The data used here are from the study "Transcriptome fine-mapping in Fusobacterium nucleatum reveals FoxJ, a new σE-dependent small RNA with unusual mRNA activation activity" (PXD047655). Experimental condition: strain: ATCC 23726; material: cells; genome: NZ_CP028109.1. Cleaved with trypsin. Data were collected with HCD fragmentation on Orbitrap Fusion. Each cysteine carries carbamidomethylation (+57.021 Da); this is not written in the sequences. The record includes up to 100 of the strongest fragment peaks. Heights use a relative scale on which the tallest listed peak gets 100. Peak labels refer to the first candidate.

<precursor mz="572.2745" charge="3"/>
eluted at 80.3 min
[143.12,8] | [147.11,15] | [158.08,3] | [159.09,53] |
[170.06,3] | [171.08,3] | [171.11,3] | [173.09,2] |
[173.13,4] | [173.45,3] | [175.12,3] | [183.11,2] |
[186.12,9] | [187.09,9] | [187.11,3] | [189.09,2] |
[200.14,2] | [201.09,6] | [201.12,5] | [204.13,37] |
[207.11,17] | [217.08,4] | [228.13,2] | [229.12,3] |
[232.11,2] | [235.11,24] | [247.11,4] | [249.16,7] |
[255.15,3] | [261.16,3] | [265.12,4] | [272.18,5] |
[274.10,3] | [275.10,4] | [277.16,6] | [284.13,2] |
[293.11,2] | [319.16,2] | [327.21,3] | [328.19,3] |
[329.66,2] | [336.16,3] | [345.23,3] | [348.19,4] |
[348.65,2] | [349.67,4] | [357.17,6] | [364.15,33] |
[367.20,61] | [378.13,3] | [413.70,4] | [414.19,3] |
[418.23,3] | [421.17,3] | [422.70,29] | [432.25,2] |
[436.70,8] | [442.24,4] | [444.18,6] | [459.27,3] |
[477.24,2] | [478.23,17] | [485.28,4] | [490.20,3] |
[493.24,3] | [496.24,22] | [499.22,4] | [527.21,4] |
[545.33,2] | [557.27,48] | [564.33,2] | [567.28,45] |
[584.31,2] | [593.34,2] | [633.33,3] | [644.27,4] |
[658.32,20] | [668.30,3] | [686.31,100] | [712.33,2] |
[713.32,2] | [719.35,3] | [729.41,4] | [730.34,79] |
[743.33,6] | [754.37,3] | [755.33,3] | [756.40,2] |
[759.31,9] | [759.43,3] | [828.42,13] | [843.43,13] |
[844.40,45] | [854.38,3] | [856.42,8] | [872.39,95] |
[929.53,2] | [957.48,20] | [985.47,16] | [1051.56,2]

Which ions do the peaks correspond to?
y1 +K (147.11), y2 +G (204.13), y3 +Y (367.20), y4 +E (496.24), y5 +A (567.28), y6 +Y (730.34), y7 +I (843.43), b2 +LG (171.11), b3 +R (327.21), b4 +D (442.24), b5 +D (557.27), b6 +E (686.31), b7 +W (872.39), b7++ (436.70), b8 +I (985.47), b8++ (493.24), y2-H2O (186.12), y2-NH3 (187.11), y4-H2O (478.23), y6-H2O (712.33), y6-NH3 (713.32), y6-NH3++ (357.17), b6-H2O (668.30), b7-H2O (854.38), a2 (143.12), a6 (658.32), a7 (844.40), a8 (957.48), int. AE-CO (173.09), int. AE (201.09), int. YA-CO (207.11), int. YA (235.11), int. IY-CO (249.16), int. EY-CO (265.12), int. EY-H2O (275.10), int. IY (277.16), int. EY (293.11), int. IYA (348.19), int. YAE (364.15), int. AEYG (421.17), int. GRDD (444.18), int. IYAE (477.24), int. YAEY (527.21), imm. W (159.09)

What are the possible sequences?
LGRDDEWIYAEYGK
P(correct): 99%
Also possible: none found

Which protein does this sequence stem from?
Tetratricopeptide repeat protein (HMPREF0397_0477, D5RB92), residues 317 to 330.

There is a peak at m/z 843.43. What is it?
The signal at m/z 843.43 corresponds to y7, namely the last 7 residues (IYAEYGK), charge 1+.

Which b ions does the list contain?
b2, b3, b4, b5, b6, b7 and b8.